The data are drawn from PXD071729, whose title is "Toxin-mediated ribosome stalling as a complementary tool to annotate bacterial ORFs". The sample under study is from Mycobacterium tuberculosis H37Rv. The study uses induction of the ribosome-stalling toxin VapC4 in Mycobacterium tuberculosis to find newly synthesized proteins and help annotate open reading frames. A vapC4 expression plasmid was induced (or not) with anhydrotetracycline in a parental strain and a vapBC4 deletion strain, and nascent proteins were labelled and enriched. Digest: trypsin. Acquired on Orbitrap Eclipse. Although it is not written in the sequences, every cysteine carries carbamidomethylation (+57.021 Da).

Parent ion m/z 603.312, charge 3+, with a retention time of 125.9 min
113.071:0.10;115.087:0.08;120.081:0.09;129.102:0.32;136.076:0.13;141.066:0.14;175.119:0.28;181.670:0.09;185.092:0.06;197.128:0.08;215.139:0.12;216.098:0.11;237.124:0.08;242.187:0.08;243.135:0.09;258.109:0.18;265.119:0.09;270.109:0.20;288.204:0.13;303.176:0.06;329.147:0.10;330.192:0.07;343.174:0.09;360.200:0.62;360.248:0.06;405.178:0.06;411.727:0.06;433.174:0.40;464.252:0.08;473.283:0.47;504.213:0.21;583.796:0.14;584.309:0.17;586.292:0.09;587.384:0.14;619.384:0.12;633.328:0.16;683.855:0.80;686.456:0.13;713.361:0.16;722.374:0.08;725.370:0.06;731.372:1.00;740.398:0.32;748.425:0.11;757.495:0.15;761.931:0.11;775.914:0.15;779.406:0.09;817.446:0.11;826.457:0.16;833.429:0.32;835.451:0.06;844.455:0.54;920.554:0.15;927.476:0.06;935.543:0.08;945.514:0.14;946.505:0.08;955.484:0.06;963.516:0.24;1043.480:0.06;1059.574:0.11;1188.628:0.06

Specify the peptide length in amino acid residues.
It contains 17 residues.

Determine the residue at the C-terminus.
Arginine (R)

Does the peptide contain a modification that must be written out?
No, there is none to report.

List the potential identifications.
AADAITVSAADRPAHWR
Confidence: firm
Runners-up: none close

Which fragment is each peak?
175.119 -> y1 | 411.727 -> y6++ | 583.796 -> y10++ | 633.328 -> y11++ | 683.855 -> y12++ | 740.398 -> y13++ | 775.914 -> y14++ | 833.429 -> y15++ | 258.109 -> b3 | 329.147 -> b4 | 115.087 -> a2 | 343.174 -> internal ADR
Probably co-isolated: LKTYLESQLEELGQR, charge 3, m/z 602.99; its peaks: 242.187 -> b2 | 303.176 -> y2 | 360.200 -> y3 | 473.283 -> y4 | 619.384 -> b5 | 731.372 -> y6 | 748.425 -> b6 | 844.455 -> y7 | 963.516 -> b8